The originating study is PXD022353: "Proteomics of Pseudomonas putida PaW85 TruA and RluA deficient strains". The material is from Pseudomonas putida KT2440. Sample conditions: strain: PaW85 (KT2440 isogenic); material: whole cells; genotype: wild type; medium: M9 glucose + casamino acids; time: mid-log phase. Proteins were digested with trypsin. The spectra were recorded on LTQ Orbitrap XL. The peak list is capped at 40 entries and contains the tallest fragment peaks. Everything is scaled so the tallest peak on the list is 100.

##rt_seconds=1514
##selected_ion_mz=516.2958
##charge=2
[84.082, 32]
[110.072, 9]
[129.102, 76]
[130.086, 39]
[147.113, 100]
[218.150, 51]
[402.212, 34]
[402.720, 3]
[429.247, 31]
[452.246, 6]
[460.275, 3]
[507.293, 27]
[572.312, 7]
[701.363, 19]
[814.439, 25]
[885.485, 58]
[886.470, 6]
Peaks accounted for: imm K-NH3 (84.08), y1-H2O (129.10), y1-NH3 (130.09), y1 (147.11), y2 (218.15), y4 (460.28), prec-H2O²⁺ (507.29), b5 (572.31), b6 (701.36), b7 (814.44), b8 (885.49)
Potential peptides:
1. ATRKDELAK [near certain]
Calculated monoisotopic mass: 1030.5771 Da
Precursor mass error: -0.1 ppm
Bond coverage: 4 of 8
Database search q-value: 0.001
From protein: DUF2059 domain-containing protein (PP_5160, Q88CM0)
Residues: 111-119
Protein's organism: Pseudomonas putida
Order taken from the database: A1-D5